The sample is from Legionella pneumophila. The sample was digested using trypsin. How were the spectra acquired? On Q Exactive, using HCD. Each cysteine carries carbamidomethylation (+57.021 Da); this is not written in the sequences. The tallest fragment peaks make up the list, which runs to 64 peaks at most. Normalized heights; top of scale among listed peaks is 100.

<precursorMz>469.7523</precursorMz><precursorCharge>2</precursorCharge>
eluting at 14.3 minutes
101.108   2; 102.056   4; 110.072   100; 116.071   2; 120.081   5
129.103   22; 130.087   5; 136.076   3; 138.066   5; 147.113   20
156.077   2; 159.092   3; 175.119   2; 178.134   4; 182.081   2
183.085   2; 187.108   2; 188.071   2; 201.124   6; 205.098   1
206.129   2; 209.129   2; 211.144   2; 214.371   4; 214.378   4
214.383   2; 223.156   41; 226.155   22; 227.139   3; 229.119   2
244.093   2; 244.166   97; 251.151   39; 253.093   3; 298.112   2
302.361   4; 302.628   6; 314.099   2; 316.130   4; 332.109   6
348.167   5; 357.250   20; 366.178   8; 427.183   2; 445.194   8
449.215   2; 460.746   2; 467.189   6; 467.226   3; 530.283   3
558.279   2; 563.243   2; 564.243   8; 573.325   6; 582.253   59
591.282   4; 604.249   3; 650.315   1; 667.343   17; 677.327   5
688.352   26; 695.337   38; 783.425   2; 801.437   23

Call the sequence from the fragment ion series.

Precursor at m/z 469.7523 and 2+, hence neutral mass 937.490 Da.

y series from the C-terminal end, starting value H2O + H+ (19.018):
y1 147.113: +128.095 = K
y2 244.166: +97.053 = P
y3 357.250: +113.084 = L/I
y5 573.325: +216.075 = a gap that fits D + T, or E + S (order open)
y6 688.352: +115.027 = D
y7 801.437: +113.085 = L/I
From the end of the y ladder to the whole peptide (MH+): 137.06 = H

b series | from N-terminus | start H+ (1.007):
b2 251.151: +250.144 = a gap that fits H + L/I (order open)
b3 366.178: +115.027 = D
b4 467.226: +101.048 = T
b5 582.253: +115.027 = D
b6 695.337: +113.084 = L/I
Taking water and the last b ion from MH+ leaves 225.15 = a gap that fits K + P (order open)

Peptide: HLDTDLPK | calculated mass: 937.487 Da. Note that the steps do not separate L from I.

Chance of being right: 99%
Fragment annotation:
y1: 147.113
y2: 244.166
y3: 357.250
y5: 573.325
y6: 688.352
y7: 801.437
b2: 251.151
b3: 366.178
b4: 467.226
b5: 582.253
b6: 695.337
y1-H2O: 129.103
y1-NH3: 130.087
y2-H2O: 226.155
y2-NH3: 227.139
y7-H2O: 783.425
b4-H2O: 449.215
b5-H2O: 564.243
b6-H2O: 677.327
a2: 223.156
a6: 667.343
precursor-H2O^2: 460.746
int. LD-CO: 201.124
int. LP: 211.144
int. LD: 229.119
int. DTD-H2O: 314.099
int. DTD: 332.109
int. LDTD: 445.194
immonium K: 101.108
immonium H: 110.072